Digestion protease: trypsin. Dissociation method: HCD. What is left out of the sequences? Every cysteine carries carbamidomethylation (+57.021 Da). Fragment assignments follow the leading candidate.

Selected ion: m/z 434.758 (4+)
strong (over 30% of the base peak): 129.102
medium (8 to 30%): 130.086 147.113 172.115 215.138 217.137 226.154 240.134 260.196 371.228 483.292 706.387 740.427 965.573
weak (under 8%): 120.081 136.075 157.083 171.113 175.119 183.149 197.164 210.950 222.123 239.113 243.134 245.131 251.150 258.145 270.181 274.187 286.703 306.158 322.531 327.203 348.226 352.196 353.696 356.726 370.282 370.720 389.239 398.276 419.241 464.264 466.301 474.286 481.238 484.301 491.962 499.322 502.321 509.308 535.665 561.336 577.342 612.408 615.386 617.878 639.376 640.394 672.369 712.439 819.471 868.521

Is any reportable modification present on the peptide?
No, none.

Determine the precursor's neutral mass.
It comes to 1735.003 Da, via (m/z − 1.00728) × 4.

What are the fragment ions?
147.113: y1; 260.196: y2; 389.239: y3; 502.321: y4; 639.376: y5; 740.427: y6; 370.720: y6^2; 868.521: y7; 965.573: y8; 483.292: y8^2; 322.531: y8^3; 561.336: y10^2; 617.878: y11^2; 535.665: y14^3; 245.131: b2; 672.369: b6; 129.102: y1-H2O; 130.086: y1-NH3; 371.228: y3-H2O; 474.286: y8-H2O^2; 217.137: a2; 270.181: LGV internal; 327.203: PKT internal; 352.196: THL internal; 398.276: KLGV internal; 481.238: THLE internal; 577.342: PKTHL internal; 706.387: PKTHLE internal

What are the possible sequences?
1. MLEKLGVPKTHLELK (prob. 99%)

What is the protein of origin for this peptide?
Allograft inflammatory factor 1 (AIF1, P55008), residues 73 to 87.

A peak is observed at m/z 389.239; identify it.
m/z 389.239, ion y3, the last 3 residues (ELK), charge 1+.

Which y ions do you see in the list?
y1, y2, y3, y4, y5, y6, y7, y8, y10, y11 and y14.

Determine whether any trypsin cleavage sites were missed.
2 (after K4 and K9).